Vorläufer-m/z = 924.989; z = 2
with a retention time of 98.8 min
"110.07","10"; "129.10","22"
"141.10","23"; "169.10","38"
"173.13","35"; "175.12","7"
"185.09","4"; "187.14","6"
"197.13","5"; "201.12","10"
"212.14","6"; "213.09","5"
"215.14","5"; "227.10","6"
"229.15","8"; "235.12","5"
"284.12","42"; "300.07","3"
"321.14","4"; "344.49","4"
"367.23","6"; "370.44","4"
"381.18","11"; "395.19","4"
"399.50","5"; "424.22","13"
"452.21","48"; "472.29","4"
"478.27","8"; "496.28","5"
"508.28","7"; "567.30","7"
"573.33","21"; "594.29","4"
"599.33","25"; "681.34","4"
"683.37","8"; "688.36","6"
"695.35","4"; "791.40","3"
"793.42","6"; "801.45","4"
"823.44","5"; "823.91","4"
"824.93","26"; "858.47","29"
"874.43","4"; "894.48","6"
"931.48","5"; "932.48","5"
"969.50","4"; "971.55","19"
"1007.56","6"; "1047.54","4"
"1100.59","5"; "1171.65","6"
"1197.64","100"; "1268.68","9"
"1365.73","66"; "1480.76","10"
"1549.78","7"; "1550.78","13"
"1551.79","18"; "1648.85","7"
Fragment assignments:
  229.15 y2 +PI
  472.29 y4 +SR
  573.33 y5 +T
  688.36 y6 +D
  801.45 y7 +L
  858.47 y8 +G
  971.55 y9 +L
  1100.59 y10 +E
  1197.64 y11 +P
  599.33 y11++
  1268.68 y12 +A
  1365.73 y13 +P
  683.37 y13++
  1480.76 y14 +D
  1551.79 y15 +A
  1648.85 y16 +P
  824.93 y16++
  201.12 b2 +SI
  173.13 a2
  141.10 int PA-CO
  169.10 int PA
  185.09 int DP-CO
  213.09 int DP
  227.10 int PE
  284.12 int PAD
  381.18 int PADP
  452.21 int PADPA
Putative peptide: SIPADPAPELGLDTSRPI - 0.99
Mods: none
Molecular formula: C81H133N21O28
Calculated monoisotopic mass: 1847.9629 Da
Precursor neutral mass: 1847.963 Da
Stretches of unproven order: S1-I2, S15-R16, P17-I18

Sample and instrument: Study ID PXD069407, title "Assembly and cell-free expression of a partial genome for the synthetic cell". The protease here was trypsin. Spectra were acquired on Q Exactive.